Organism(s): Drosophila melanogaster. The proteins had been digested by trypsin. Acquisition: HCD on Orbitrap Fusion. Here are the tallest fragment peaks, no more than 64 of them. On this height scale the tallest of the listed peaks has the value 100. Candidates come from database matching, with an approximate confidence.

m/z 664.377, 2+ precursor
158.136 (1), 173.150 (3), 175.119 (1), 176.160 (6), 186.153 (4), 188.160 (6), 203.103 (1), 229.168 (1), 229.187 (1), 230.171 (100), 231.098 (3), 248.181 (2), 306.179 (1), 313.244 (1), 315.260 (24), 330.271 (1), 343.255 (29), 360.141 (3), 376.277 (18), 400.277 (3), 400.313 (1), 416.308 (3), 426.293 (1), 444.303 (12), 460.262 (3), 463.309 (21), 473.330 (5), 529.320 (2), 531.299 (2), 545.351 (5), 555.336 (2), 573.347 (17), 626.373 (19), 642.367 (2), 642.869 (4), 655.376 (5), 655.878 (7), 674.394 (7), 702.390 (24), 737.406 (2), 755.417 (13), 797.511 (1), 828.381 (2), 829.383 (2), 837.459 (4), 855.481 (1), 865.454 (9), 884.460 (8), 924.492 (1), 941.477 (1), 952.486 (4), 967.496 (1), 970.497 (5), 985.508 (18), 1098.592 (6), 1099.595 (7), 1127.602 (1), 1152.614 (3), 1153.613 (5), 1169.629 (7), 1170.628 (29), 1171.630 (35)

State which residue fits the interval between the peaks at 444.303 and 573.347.
The gap is 129.044, which matches glutamate (E), residue mass 129.043.

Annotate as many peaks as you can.
- 230.171: cleaved tag
- 343.255: b1
- 315.260: a1
- 702.390: b4
- 463.309: y2
- 626.373: y3
- 985.508: y6
- 376.277: y1
- 573.347: b3
- 755.417: y4
- 444.303: b2
- 865.454: b5
- 884.460: y5
- 655.878: p-H2O 2+ isotope
- 674.394: a4
- 545.351: a3
- 655.376: p-H2O 2+
- 952.486: b6
- 837.459: a5
- 416.308: a2
- 360.141: int(TEE)
- 231.098: int(TE)
- 737.406: y4-H2O
- 555.336: b3-H2O
- 426.293: b2-H2O
- 924.492: a6
- 203.103: int(TE-CO)
- 967.496: y6-H2O

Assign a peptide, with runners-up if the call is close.
- [TMT6plex]-LTEEYSK[TMT6plex] [0.99]

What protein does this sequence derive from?
Endoplasmic reticulum transmembrane protein (Dmel\CG13887, Q9W0M4), residues 207 to 213.

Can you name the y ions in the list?
y1, y2, y3, y4, y5 and y6.